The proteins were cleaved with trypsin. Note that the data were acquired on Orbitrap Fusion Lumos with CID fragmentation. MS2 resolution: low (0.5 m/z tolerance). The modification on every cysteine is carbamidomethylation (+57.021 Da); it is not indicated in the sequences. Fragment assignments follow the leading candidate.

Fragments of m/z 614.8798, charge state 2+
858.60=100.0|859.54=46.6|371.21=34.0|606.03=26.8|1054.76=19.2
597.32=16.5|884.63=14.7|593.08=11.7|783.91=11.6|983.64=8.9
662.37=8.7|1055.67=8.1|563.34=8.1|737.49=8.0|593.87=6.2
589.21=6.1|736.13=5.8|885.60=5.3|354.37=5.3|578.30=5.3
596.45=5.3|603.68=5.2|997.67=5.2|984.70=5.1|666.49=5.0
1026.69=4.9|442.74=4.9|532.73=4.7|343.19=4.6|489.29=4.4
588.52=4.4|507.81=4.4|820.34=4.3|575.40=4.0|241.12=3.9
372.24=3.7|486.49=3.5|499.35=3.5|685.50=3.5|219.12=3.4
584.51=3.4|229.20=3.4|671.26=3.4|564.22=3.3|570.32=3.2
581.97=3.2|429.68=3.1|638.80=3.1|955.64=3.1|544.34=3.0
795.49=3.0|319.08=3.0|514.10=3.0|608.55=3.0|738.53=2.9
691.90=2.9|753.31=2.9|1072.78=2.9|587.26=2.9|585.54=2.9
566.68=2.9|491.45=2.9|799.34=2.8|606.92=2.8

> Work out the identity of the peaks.
858.60 is y8; 859.54 is y8 iso1; 371.21 is b3; 606.03 is precursor-H2O^2; 1054.76 is b10; 884.63 is b8; 983.64 is b9; 662.37 is y6; 1055.67 is b10 iso1; 563.34 is y5; 737.49 is b7; 885.60 is b8 iso1; 354.37 is b3-NH3; 997.67 is y9-NH3; 984.70 is b9 iso1; 666.49 is b6; 343.19 is a3; 372.24 is b3 iso1; 229.20 is y2-NH3; 564.22 is y5 iso1; 738.53 is b7 iso1

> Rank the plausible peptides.
LTRPVVAFVAR (prob. 0.99)